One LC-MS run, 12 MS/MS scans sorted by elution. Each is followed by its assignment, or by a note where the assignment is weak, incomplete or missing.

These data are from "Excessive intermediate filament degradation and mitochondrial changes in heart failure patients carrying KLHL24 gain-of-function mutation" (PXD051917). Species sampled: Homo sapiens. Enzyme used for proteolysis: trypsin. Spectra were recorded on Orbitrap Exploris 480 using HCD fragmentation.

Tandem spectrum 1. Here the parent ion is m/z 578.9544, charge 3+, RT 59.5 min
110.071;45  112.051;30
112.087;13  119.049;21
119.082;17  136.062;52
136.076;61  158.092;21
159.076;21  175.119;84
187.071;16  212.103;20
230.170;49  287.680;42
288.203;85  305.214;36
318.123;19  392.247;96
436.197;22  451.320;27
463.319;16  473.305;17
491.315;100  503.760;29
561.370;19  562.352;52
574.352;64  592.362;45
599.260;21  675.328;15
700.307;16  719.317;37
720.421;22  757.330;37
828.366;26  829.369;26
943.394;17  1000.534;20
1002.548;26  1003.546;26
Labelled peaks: 175.119 -> y1, 436.197 -> y3, 599.260 -> y4, 700.307 -> y5, 757.330 -> y6, 828.366 -> y7, 943.394 -> y8, 392.247 -> b1, 491.315 -> b2, 592.362 -> b3, 720.421 -> b4, 158.092 -> y1-NH3, 318.123 -> y2-NH3, 473.305 -> b2-H2O, 574.352 -> b3-H2O, 463.319 -> a2, 159.076 -> internal GT, 187.071 -> internal AD, 112.087 -> imm(R-NH3), 136.076 -> imm(Y), 305.214 -> whole tag, 829.369 -> y7 iso1
Interpretation: (tmtpro)-SVTQADAGTYTC(cam)R with an M+1 precursor, probability 0.99
Mods: a TMTpro tag on the N-terminus and carbamidomethylation on C12; Source protein: Kin of IRRE-like protein 1 (KIRREL1, Q96J84); Residues: 360-372; Organism: Homo sapiens

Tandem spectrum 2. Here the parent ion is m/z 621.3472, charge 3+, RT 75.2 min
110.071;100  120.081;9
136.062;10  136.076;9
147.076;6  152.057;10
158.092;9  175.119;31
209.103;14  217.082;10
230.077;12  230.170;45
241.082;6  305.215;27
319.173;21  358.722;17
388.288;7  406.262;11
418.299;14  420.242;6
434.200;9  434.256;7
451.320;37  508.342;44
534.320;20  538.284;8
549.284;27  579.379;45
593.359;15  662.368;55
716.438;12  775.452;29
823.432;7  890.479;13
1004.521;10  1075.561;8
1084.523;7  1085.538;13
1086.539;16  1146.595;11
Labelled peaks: 451.320 -> y1, 508.342 -> y2, 579.379 -> y3, 716.438 -> y4, 358.722 -> y4^2+, 434.256 -> b1, 549.284 -> b2, 662.368 -> b3, 775.452 -> b4, 890.479 -> b5, 1004.521 -> b6, 1075.561 -> b7, 1146.595 -> b8, 406.262 -> a1, 209.103 -> internal AH, 230.077 -> internal N(deam)N, 110.071 -> imm(H), 305.215 -> whole tag
Interpretation: (tmtpro)-EDLLN(deam)NAAHAGK(tmtpro), probability 0.95
Mods: a TMTpro tag on the N-terminus, deamidation on N5 and a TMTpro tag on K12; Precursor mass error: +0.4 ppm; Source protein: 4-aminobutyrate aminotransferase, mitochondrial (ABAT, P80404); Residues: 402-413; Organism: Homo sapiens

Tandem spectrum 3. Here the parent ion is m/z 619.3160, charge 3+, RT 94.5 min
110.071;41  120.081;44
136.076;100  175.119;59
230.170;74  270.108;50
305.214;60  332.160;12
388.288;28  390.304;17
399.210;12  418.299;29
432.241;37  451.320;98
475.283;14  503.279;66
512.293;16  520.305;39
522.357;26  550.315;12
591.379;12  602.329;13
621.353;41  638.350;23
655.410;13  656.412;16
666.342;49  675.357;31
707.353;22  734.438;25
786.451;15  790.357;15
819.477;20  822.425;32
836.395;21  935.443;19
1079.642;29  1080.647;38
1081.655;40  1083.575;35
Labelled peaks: 175.119 -> y1, 790.357 -> y6, 550.315 -> b3, 621.353 -> b4, 734.438 -> b5, 305.214 -> whole tag
Interpretation: (tmtpro)-GTSALMTVELDEER with an M+1 precursor, probability 0.50

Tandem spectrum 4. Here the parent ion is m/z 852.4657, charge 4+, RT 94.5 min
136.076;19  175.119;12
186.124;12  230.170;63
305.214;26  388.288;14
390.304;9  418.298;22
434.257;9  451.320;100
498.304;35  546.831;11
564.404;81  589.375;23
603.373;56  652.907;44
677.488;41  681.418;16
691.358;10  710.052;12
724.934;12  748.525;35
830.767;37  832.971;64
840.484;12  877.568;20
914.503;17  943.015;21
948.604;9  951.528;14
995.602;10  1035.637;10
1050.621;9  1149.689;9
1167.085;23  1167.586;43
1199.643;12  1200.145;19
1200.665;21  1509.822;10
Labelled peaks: 451.320 -> y1, 564.404 -> y2, 677.488 -> y3, 748.525 -> y4, 877.568 -> y5, 948.604 -> y6, 1035.637 -> y7, 710.052 -> b14^3+, 136.076 -> imm(Y), 305.214 -> whole tag
Interpretation: EK(tmtpro)EPIVGSTDYGK(tmtpro)DEDSAEALLK(tmtpro), probability 0.90
Mods: a TMTpro tag on K2, a TMTpro tag on K13 and a TMTpro tag on K23; Precursor mass error: +0.0 ppm; Source protein: Spectrin alpha chain, non-erythrocytic 1 (SPTAN1, Q13813); Residues: 908-930; Organism: Homo sapiens

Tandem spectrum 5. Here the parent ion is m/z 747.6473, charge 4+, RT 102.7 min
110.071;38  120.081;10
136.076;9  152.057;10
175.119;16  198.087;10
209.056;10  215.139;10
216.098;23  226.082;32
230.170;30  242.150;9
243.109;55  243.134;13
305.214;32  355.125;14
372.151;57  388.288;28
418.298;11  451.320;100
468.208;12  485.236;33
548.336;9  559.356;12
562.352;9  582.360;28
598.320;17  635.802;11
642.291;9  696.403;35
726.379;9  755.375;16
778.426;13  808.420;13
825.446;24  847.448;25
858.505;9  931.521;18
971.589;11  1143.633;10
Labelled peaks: 451.320 -> y1, 582.360 -> y2, 696.403 -> y3, 825.446 -> y4, 243.109 -> b2, 372.151 -> b3, 485.236 -> b4, 598.320 -> b5, 726.379 -> b6, 808.420 -> y4-NH3, 226.082 -> b2-NH3, 355.125 -> b3-NH3, 468.208 -> b4-NH3, 198.087 -> internal QS-H2O, 215.139 -> internal LT, 216.098 -> internal QS, 242.150 -> internal LQ, 243.134 -> internal EL, 548.336 -> internal K(tmtpro)D, 562.352 -> internal EK(tmtpro), 778.426 -> internal TEK(tmtpro)D, 305.214 -> whole tag
Interpretation: NQELLQSQLTEK(tmtpro)DSMIENMK(tmtpro), probability 0.90
Mods: a TMTpro tag on K12 and a TMTpro tag on K20; Precursor mass error: +0.0 ppm; Source protein: General vesicular transport factor p115 (USO1, O60763); Residues: 745-764; Organism: Homo sapiens

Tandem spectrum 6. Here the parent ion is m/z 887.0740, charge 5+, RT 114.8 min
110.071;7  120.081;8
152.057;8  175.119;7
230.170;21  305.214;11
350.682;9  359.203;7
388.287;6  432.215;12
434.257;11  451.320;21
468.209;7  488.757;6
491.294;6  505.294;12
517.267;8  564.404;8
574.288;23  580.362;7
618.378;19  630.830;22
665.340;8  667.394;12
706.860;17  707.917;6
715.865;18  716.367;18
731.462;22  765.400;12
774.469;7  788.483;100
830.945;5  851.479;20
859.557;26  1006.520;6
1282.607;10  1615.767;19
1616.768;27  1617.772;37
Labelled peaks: 451.320 -> y1, 580.362 -> y2, 667.394 -> y3, 707.917 -> y7^2+, 851.479 -> y10^2+, 434.257 -> b1, 350.682 -> b3^2+, 432.215 -> b4^2+, 488.757 -> b5^2+, 517.267 -> b6^2+, 574.288 -> b7^2+, 630.830 -> b8^2+, 830.945 -> b12^2+, 665.340 -> b9-H2O^2+, 715.865 -> b10-H2O^2+, 765.400 -> b11-H2O^2+, 110.071 -> imm(H), 305.214 -> whole tag, 716.367 -> b10-H2O^2+ iso1
Interpretation: (tmtpro)-EHEYLGNLSTVLPTEGTLQENVSEASK(tmtpro)EVSEK(tmtpro) with an M+1 precursor, probability 0.85
Mods: a TMTpro tag on the N-terminus, a TMTpro tag on K27 and a TMTpro tag on K32; Source protein: Reticulon-4 (RTN4, Q9NQC3); Residues: 248-279; Organism: Homo sapiens

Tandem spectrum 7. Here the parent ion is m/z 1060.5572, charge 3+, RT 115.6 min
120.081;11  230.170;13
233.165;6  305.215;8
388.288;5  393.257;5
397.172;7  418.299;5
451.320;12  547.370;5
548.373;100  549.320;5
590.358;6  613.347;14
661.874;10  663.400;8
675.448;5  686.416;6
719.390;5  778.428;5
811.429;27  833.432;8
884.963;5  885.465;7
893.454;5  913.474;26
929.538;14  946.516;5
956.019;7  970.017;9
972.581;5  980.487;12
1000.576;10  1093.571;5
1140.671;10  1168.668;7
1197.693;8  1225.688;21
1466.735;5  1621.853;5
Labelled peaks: 451.320 -> y1, 548.373 -> y2, 663.400 -> y3, 778.428 -> y4, 893.454 -> y5, 980.487 -> y6, 1093.571 -> y7, 590.358 -> b2, 929.538 -> b5, 1000.576 -> b6, 549.320 -> b7^2+, 1168.668 -> b8, 1225.688 -> b9, 613.347 -> b9^2+, 661.874 -> b10^2+, 1621.853 -> b13, 811.429 -> b13^2+, 884.963 -> b14^2+, 913.474 -> b15^2+, 970.017 -> b16^2+, 686.416 -> b3-NH3, 675.448 -> a3, 972.581 -> a6, 1140.671 -> a8, 1197.693 -> a9, 397.172 -> internal PPSD, 120.081 -> imm(F), 305.215 -> whole tag, 885.465 -> b14^2+ iso1
Interpretation: (tmtpro)-ERIPEAPAGPPSDFGLFLSDDDPK(tmtpro) with an M+1 precursor, probability 0.99
Mods: a TMTpro tag on the N-terminus and a TMTpro tag on K24; Source protein: Talin-1 (TLN1, Q9Y490); Residues: 34-57; Organism: Homo sapiens

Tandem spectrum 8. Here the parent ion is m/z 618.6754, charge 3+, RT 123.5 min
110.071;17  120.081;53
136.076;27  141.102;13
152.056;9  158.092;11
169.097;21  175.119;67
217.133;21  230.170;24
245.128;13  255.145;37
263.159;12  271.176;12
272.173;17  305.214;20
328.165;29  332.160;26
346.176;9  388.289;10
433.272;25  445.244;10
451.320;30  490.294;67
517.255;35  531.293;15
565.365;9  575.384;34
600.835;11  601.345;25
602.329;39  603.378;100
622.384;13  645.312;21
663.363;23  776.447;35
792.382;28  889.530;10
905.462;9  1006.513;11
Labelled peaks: 175.119 -> y1, 272.173 -> y2, 517.255 -> y5, 645.312 -> y6, 792.382 -> y7, 905.462 -> y8, 1006.513 -> y9, 433.272 -> b1, 490.294 -> b2, 603.378 -> b3, 158.092 -> y1-NH3, 255.145 -> y2-NH3, 575.384 -> a3, 217.133 -> internal PF-CO, 245.128 -> internal PF, 328.165 -> internal PFT-H2O, 346.176 -> internal PFT, 120.081 -> imm(F), 305.214 -> whole tag
Interpretation: (tmtpro)-QGLPFTIFQGGMPR with an M+1 precursor, probability 0.99
Mods: a TMTpro tag on the N-terminus; Source protein: LLGL scribble cell polarity complex component 2 (LLGL2, Q6P1M3); Residues: 293-306; Organism: Homo sapiens

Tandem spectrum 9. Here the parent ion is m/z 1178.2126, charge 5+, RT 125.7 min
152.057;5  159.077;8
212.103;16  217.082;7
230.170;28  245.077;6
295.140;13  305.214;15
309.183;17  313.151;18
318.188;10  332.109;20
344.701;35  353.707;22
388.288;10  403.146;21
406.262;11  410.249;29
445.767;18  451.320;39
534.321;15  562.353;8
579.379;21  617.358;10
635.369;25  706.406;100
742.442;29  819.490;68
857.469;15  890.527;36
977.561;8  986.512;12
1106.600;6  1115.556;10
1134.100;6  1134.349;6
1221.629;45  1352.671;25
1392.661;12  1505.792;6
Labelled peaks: 451.320 -> y1, 579.379 -> y2, 742.442 -> y3, 857.469 -> y4, 986.512 -> y5, 1115.556 -> y6, 1392.661 -> y8, 406.262 -> b1, 534.321 -> b2, 635.369 -> b3, 706.406 -> b4, 819.490 -> b5, 890.527 -> b6, 977.561 -> b7, 1106.600 -> b8, 1221.629 -> b9, 1352.671 -> b10, 562.353 -> y2-NH3, 617.358 -> b3-H2O, 159.077 -> internal AS, 212.103 -> internal PN, 217.082 -> internal SE, 245.077 -> internal ED, 295.140 -> internal PNT-H2O, 313.151 -> internal PNT, 332.109 -> internal SED, 403.146 -> internal ASED, 305.214 -> whole tag
Interpretation: (tmtpro)-TQTAIASEDMPNTLTEAEK(tmtpro)LLTQHENIK(tmtpro)NEIDNYEEDYQK(tmtpro) with an M+3 precursor, probability 0.80

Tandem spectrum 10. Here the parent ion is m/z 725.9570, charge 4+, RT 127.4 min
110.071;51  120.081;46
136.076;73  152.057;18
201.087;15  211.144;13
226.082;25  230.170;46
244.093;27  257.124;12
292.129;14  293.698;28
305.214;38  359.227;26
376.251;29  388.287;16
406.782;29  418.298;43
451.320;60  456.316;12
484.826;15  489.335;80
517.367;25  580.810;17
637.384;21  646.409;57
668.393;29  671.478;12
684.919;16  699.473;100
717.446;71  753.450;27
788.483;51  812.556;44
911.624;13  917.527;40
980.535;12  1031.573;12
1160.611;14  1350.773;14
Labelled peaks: 451.320 -> y1, 637.384 -> y3, 684.919 -> y7^2+, 753.450 -> y8^2+, 376.251 -> b1, 489.335 -> b2, 699.473 -> b4, 812.556 -> b5, 911.624 -> b6, 671.478 -> a4, 257.124 -> internal GAQ, 110.071 -> imm(H), 305.214 -> whole tag
Interpretation: (tmtpro)-ALPLIVGAQLIHADK(tmtpro)LGEK(tmtpro) with an M+2 precursor, probability 0.99
Mods: a TMTpro tag on the N-terminus, a TMTpro tag on K15 and a TMTpro tag on K19; Source protein: Heterochromatin protein 1-binding protein 3 (HP1BP3, Q5SSJ5); Residues: 15-33; Organism: Homo sapiens

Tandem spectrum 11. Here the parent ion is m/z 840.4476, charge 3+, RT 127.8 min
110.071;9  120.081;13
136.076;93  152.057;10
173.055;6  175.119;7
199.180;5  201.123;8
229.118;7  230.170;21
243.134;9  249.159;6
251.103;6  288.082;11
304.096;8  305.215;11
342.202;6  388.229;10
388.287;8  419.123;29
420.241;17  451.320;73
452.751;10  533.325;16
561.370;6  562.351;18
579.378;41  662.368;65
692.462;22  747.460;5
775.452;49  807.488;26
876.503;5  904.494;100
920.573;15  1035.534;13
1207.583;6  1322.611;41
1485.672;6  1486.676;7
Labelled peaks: 451.320 -> y1, 579.378 -> y2, 692.462 -> y3, 807.488 -> y4, 920.573 -> y5, 420.241 -> b1, 533.325 -> b2, 662.368 -> b3, 775.452 -> b4, 904.494 -> b5, 1035.534 -> b6, 1207.583 -> b8, 1322.611 -> b9, 1485.672 -> b10, 561.370 -> y2-H2O, 562.351 -> y2-NH3, 747.460 -> a4, 876.503 -> a5, 173.055 -> internal GD, 201.123 -> internal LD-CO, 229.118 -> internal LD, 243.134 -> internal LE, 288.082 -> internal GDD, 304.096 -> internal MGD, 342.202 -> internal ILD, 419.123 -> internal MGDD, 136.076 -> imm(Y), 305.215 -> whole tag, 1486.676 -> b10 iso1
Interpretation: (tmtpro)-DLELEMGDDYILDLQK(tmtpro) with an M+1 precursor, probability 0.99
Mods: a TMTpro tag on the N-terminus and a TMTpro tag on K16; Source protein: GTP-binding protein 4 (GTPBP4, Q9BZE4); Residues: 400-415; Organism: Homo sapiens

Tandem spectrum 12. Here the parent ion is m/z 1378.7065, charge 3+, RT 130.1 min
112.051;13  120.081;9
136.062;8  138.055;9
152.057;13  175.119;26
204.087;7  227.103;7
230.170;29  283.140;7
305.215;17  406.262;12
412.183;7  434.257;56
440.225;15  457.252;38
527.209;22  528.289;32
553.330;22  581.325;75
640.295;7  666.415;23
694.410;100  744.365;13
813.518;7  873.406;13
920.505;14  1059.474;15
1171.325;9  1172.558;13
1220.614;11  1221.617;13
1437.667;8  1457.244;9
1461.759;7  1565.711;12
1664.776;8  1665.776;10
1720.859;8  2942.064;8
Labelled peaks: 175.119 -> y1, 457.252 -> y4, 528.289 -> y5, 744.365 -> y7, 873.406 -> y8, 1059.474 -> y10, 1172.558 -> y11, 1565.711 -> y14, 1664.776 -> y15, 434.257 -> b1, 581.325 -> b2, 694.410 -> b3, 920.505 -> b5, 1220.614 -> b8, 1461.759 -> b11, 440.225 -> y4-NH3, 406.262 -> a1, 553.330 -> a2, 666.415 -> a3, 227.103 -> internal PE, 283.140 -> internal PGQ, 412.183 -> internal PEGQ, 527.209 -> internal PEGQD, 640.295 -> internal PEGQDI, 120.081 -> imm(F), 305.215 -> whole tag, 1221.617 -> b8 iso1, 1665.776 -> y15 iso1
Interpretation: (tmtpro)-EFLPEGQDIGAFVAEQK(tmtpro)VEYTLGEESEAPGQR with an M+2 precursor, probability 0.85; or (tmtpro)-EFLPEGQDIGAFVAEQ(deam)K(tmtpro)VEYTLGEESEAPGQR with an M+1 precursor, probability 0.05
Either deamidation, or the instrument picked a heavier isotope.
Mods: a TMTpro tag on the N-terminus and a TMTpro tag on K17; Source protein: Eukaryotic translation initiation factor 4 gamma 1 (EIF4G1, Q04637); Residues: 1405-1436; Organism: Homo sapiens